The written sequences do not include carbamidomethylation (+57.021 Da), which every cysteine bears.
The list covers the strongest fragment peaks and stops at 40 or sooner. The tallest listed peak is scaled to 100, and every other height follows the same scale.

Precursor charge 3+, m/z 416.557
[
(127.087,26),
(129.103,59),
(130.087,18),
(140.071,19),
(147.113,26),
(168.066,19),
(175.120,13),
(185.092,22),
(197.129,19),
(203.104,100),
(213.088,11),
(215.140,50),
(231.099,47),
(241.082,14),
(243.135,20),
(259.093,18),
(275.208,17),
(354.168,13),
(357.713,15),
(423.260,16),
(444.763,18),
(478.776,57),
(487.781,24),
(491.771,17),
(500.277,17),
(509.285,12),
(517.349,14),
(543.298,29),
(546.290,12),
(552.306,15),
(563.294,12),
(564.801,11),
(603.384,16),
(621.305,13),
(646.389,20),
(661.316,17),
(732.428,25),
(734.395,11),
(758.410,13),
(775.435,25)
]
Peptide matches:
1) TEELEEAK[+43.0058]KK	leaning
Measured neutral mass: 1246.649 Da
Peak identities: a2 = 203.104; y1-H2O = 129.103; b2 = 231.099; y1 = 147.113; y6 = 775.435; y5 = 646.389; y7++ = 444.763; y1-NH3 = 130.087; y2 = 275.208; y8-H2O++ = 500.277; y4 = 517.349; y6-NH3 = 758.410; y8++ = 509.285; b2-H2O = 213.088; y9-H2O++ = 564.801

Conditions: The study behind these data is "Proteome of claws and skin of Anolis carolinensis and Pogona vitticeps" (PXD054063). The study's record names Anolis carolinensis and Pogona vitticeps. The sample: material: back skin. enzyme=trypsin. Recorded with HCD fragmentation (instrument: Orbitrap Exploris 480).